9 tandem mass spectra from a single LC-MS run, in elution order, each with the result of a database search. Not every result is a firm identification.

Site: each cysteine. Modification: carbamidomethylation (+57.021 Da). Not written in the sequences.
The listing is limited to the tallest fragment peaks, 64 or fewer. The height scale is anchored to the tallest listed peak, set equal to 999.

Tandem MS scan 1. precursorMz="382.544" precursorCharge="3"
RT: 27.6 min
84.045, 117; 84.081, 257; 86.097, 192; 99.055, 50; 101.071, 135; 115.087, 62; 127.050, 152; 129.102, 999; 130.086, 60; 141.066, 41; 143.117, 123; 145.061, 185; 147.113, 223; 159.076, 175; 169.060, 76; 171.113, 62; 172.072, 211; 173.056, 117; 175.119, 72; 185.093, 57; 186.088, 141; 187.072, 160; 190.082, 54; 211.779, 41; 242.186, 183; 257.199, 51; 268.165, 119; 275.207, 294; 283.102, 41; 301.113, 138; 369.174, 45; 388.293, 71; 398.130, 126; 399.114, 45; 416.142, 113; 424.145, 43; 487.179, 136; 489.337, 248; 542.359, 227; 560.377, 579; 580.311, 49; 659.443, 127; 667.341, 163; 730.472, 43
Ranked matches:
#1 N(deam)GQDAVATLKK: good
Modified residues: deamidation on N1; Calculated monoisotopic mass: 1144.6088 Da; Residues the ladder does not order: N1-G2
Annotation: 147.113: y1; 275.207: y2; 388.293: y3; 489.337: y4; 560.377: y5; 659.443: y6; 730.472: y7; 173.056: b2; 301.113: b3; 416.142: b4; 487.179: b5; 129.102: y1-H2O; 130.086: y1-NH3; 257.199: y2-H2O; 542.359: y5-H2O; 283.102: b3-H2O; 398.130: b4-H2O; 399.114: b4-NH3; 145.061: a2; 143.117: int(AV-CO); 159.076: int(DA-CO); 171.113: int(AV); 186.088: int(GQ); 187.072: int(DA); 242.186: int(LK); 84.045: Imm-Q-NH3; 84.081: Imm-K-NH3; 86.097: Imm-L/I; 101.071: Imm-Q

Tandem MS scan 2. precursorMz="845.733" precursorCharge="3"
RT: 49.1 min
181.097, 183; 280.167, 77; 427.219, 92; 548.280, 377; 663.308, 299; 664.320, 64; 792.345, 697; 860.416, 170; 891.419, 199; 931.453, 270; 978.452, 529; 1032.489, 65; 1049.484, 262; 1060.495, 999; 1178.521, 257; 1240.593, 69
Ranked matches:
#1 STGERDTIAEPTVEASVEN(deam)GTTNR: good
Modified residues: deamidation on N19; Calculated monoisotopic mass: 2534.1732 Da; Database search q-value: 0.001; Residues the ladder does not order: S1-I8, P11-V13, G20-R24
Annotation: 548.280: y5; 663.308: y6; 792.345: y7; 891.419: y8; 978.452: y9; 1049.484: y10; 1178.521: y11; 860.416: b8; 931.453: b9; 1060.495: b10; 1240.593: b12-H2O; 427.219: int(EPTV)

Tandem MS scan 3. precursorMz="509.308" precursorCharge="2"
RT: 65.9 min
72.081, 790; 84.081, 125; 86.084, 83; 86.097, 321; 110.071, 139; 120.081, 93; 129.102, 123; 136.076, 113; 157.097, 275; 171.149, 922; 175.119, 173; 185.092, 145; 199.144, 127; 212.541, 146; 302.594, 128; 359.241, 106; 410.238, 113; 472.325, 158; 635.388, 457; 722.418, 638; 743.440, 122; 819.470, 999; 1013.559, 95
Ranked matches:
#1 VVPSYLLAR: firm
Modified residues: none; Calculated monoisotopic mass: 1016.6019 Da; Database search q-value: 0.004; Peptide ends: one end was not made by the enzyme; Residues the ladder does not order: L7-A8
Annotation: 175.119: y1; 359.241: y3; 472.325: y4; 635.388: y5; 722.418: y6; 819.470: y7; 410.238: y7 2+; 199.144: b2; 171.149: a2; 157.097: int(PS-CO); 185.092: int(PS); 72.081: Imm-V; 86.097: Imm-L/I; 136.076: Imm-Y

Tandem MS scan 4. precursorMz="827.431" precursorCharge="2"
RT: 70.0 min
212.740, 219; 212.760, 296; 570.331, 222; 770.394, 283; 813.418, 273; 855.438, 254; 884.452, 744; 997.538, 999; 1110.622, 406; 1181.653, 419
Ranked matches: not identified

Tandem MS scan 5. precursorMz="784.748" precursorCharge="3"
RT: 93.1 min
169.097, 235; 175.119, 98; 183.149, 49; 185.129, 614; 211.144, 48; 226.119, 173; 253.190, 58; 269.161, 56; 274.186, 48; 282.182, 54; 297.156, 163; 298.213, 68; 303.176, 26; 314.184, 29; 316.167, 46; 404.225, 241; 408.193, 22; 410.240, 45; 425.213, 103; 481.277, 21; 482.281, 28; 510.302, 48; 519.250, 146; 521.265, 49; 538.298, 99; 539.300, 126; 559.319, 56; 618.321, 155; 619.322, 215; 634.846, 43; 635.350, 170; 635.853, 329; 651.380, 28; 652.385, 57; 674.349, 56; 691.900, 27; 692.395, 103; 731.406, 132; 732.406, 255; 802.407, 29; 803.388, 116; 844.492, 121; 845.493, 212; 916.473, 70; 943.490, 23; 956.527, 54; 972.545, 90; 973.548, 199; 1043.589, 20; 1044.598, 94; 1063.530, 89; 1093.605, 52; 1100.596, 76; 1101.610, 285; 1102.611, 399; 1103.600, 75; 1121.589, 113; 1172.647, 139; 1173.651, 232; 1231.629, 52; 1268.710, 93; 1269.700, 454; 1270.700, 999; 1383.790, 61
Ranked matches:
#1 GLLDARPEPTAPAFIEN(deam)GVEVR: good
Modified residues: deamidation on N17; Calculated monoisotopic mass: 2351.2121 Da; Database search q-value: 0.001; Residues the ladder does not order: G1-A11, P12-A13, G18-E20
Annotation: 175.119: y1; 274.186: y2; 559.319: y5; 674.349: y6; 803.388: y7; 916.473: y8; 1063.530: y9; 1231.629: y11; 1121.589: b11

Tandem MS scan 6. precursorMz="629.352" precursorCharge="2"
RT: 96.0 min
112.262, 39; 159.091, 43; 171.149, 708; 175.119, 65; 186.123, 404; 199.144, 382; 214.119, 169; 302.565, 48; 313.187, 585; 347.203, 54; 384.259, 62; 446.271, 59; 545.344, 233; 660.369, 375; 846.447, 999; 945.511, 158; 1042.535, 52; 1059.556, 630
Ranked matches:
#1 VVNVWDVVSAR(me): fair
Annotation: 347.203: y3; 446.271: y4; 545.344: y5; 660.369: y6; 846.447: y7; 945.511: y8; 1059.556: y9; 199.144: b2; 313.187: b3; 1042.535: y9-NH3; 171.149: a2; 186.123: int(VN-CO); 214.119: int(VN); 159.091: Imm-W

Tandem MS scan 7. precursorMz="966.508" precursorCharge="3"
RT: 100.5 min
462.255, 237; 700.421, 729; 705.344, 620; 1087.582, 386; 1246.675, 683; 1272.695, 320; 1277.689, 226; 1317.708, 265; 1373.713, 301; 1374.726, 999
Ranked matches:
#1 RKEQISFAGPYFVTGQGLLVGADSDIK as its M+1 isotope: speculative
#2 RKEQ(deam)ISFAGPYFVTGQGLLVGADSDIK: speculative
#3 RKEQISFAGPYFVTGQ(deam)GLLVGADSDIK: speculative
A deamidated peptide is hard to tell from a heavier isotope of the unmodified one.
Annotation (first sequence): 462.255: y4; 705.344: y7; 1087.582: y11; 1272.695: y13; 1373.713: y14; 1277.689: b11; 1374.726: y14 iso1

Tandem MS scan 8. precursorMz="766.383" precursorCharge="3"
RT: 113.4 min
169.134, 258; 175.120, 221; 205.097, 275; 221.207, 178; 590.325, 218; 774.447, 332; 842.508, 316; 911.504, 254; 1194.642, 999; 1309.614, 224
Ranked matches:
#1 FGSDAPVAELDPWHAISAAVSR as its M+1 isotope: good
Modified residues: none; Calculated monoisotopic mass: 2295.1284 Da; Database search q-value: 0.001; Residues the ladder does not order: F1-G2, S3-D11, P12-W13, A15-I16, S17-S21
Annotation: 175.120: y1; 590.325: y6; 774.447: y8; 911.504: y9; 1194.642: y11; 205.097: b2

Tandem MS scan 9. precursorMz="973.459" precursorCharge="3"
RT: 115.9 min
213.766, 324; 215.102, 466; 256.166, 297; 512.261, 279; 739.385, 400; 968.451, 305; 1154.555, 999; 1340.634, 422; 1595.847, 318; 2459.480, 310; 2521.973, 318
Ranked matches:
#1 DVTTGQFLDIAEESAWSVNDGGLHAER as its M+1 isotope: tentative
Annotation: 512.261: y4; 739.385: y7; 968.451: y9; 1154.555: y11; 1340.634: y12; 215.102: b2

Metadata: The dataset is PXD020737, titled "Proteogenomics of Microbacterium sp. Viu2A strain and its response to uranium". The sample comes from Microbacterium sp. Recorded for this sample: strain: Viu2A. The digestion used trypsin. Source instrument: Q Exactive HF.